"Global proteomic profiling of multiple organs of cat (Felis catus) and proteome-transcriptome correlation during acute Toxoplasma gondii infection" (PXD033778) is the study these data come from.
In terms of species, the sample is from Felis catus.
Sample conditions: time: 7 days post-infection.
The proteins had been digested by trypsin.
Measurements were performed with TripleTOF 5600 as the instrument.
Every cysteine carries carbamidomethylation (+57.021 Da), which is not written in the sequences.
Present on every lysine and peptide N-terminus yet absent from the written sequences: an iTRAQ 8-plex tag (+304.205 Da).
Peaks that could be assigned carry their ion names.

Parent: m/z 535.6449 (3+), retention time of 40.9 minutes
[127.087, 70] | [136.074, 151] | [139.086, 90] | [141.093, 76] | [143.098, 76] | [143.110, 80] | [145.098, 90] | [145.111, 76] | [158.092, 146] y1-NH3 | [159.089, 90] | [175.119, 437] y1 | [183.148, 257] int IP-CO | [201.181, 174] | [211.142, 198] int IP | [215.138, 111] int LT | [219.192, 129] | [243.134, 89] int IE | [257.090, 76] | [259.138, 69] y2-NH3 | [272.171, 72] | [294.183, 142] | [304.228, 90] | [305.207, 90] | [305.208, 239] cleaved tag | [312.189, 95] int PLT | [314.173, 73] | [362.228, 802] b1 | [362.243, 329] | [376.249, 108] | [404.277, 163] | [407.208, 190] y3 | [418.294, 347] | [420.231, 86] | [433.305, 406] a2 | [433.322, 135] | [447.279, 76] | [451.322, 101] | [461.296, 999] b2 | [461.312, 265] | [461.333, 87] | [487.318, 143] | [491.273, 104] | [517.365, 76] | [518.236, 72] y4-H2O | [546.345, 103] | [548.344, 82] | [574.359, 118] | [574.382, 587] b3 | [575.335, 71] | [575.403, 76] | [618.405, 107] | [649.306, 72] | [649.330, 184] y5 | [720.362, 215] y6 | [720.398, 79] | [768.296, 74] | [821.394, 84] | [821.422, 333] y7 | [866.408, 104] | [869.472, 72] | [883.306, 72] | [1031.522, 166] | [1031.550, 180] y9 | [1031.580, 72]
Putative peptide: GVIPLTAIEMTR (prob. 0.99)
Mods: only the fixed ones | Elemental formula: C64[13C]7H125N18[15N]O20S | Precursor mass error: -9.1 ppm | Cleavages seen: 8 of 11 | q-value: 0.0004 | Taxon: Felis catus | Neutral mass: 1603.913 Da | Order not shown by the fragments: P4-L5, I8-E9, M10-T11